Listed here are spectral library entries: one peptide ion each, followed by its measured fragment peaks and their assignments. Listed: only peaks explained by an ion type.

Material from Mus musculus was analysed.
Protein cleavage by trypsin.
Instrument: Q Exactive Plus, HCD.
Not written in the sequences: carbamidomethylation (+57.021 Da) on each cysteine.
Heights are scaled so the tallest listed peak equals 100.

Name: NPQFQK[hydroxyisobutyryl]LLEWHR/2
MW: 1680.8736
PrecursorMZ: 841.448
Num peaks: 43
101.07 31 Imm-Q
110.07 9 Imm-H
120.08 16 Imm-F
175.12 59 y1+
184.11 11 a2+
195.08 18 b2-NH3+
198.12 8 int PQ-CO
212.10 13 b2+
226.12 39 int PQ
276.13 8 int QF
295.15 12 y2-NH3+
312.18 38 y2+
322.15 14 b3-H2O+
323.14 45 b3-NH3+
340.16 44 b3+
343.20 6 int QK[hydroxyisobutyryl]
373.19 10 int PQF
470.20 12 b4-NH3+
481.23 9 y3-NH3+
487.23 8 b4+
490.27 9 int FQK[hydroxyisobutyryl]
498.26 53 y3+
501.25 8 int PQFQ
609.29 6 y4-H2O+
610.28 6 y4-NH3+
627.30 45 y4+
715.38 11 int PQFQK[hydroxyisobutyryl]
723.36 8 y5-NH3+
726.89 7 y10-H2O++
727.39 10 y10-NH3++
740.39 67 y5+
784.42 12 y11++
812.40 6 b6-NH3+
829.42 8 b6+
853.47 78 y6+
1067.60 75 y7+
1177.65 9 y8-H2O+
1178.64 28 y8-NH3+
1195.66 69 y8+
1325.71 10 y9-NH3+
1342.73 100 y9+
1453.76 12 y10-NH3+
1470.79 18 y10+
ID confidence: high

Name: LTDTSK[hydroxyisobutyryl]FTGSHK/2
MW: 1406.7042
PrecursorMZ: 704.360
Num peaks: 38
110.07 16 Imm-H
129.10 100 y1-H2O+
130.09 13 y1-NH3+
147.11 36 y1+
171.08 9 int TS-H2O
187.14 84 a2+
189.09 18 int TS
197.13 21 b2-H2O+
199.07 8 int TD-H2O
215.14 54 b2+
217.08 33 int TD
225.10 8 int SH
266.16 18 y2-H2O+
282.12 7 int GSH
284.17 37 y2+
302.17 6 a3+
312.16 15 b3-H2O+
330.17 9 b3+
371.20 13 y3+
410.22 8 y4-H2O+
428.22 32 y4+
489.26 7 y8++
500.24 8 b5-H2O+
511.26 7 y5-H2O+
529.27 49 y5+
539.78 9 y9++
638.81 8 y11-H2O++
658.33 16 y6-H2O+
676.34 89 y6+
890.47 42 y7+
959.50 11 y8-H2O+
977.51 57 y8+
1060.55 7 y9-H2O+
1078.56 40 y9+
1175.56 18 y10-H2O+
1193.58 58 y10+
1276.63 8 y11-H2O+
1294.63 20 y11+
ID confidence: high

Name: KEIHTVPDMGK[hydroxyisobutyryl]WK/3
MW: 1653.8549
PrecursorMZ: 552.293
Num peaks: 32
110.07 29 Imm-H
129.10 32 y1-H2O+
130.09 11 y1-NH3+
147.11 19 y1+
159.09 12 Imm-W
185.09 16 int PD-CO
213.09 40 int PD
239.12 9 int HT
246.13 15 b4-NH3++
251.15 11 int IH
254.65 25 b4++
272.16 17 int GK[hydroxyisobutyryl]
296.17 44 b5-H2O++
305.17 28 b5++
333.19 39 y2+
344.13 12 int PDM
403.20 20 int MGK[hydroxyisobutyryl]
474.24 45 y7++
481.25 8 int EIHT
508.29 40 b4+
547.32 12 y3+
591.33 33 b5-H2O+
604.35 37 y4+
609.34 25 b5+
615.28 23 int PDMGK[hydroxyisobutyryl]
680.41 12 a6+
690.40 15 b6-H2O+
708.41 13 b6+
735.39 60 y5+
801.37 9 int PDMGK[hydroxyisobutyryl]W
850.42 56 y6+
947.47 100 y7+
ID confidence: high

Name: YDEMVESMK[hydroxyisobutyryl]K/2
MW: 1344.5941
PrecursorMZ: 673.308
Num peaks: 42
102.06 3 Imm-E
104.05 5 Imm-M
129.10 5 y1-H2O+
130.09 6 y1-NH3+
136.08 100 Imm-Y
147.11 8 y1+
203.12 4 int MV-CO
217.08 4 int ES
229.12 5 int VE
231.12 3 int MV
245.08 18 int DE
251.10 39 a2+
261.09 9 b2-H2O+
279.10 64 b2+
298.14 3 int VES-H2O
316.15 6 int VES
342.15 2 int EMV-H2O
343.23 8 y2-H2O+
358.11 2 int DEM-H2O
360.16 3 int EMV
361.25 43 y2+
376.12 12 int DEM
380.14 5 a3+
390.13 6 b3-H2O+
408.14 43 b3+
415.20 2 int SMK[hydroxyisobutyryl]-H2O
433.21 7 int SMK[hydroxyisobutyryl]
447.19 4 int MVES
475.19 3 int DEMV
492.29 13 y3+
539.18 4 b4+
561.31 3 y4-H2O+
562.26 3 int ESMK[hydroxyisobutyryl]
579.32 32 y4+
690.35 11 y5-H2O+
708.36 37 y5+
789.42 2 y6-H2O+
807.43 35 y6+
938.47 17 y7+
1049.51 4 y8-H2O+
1067.52 12 y8+
1182.54 14 y9+
ID confidence: high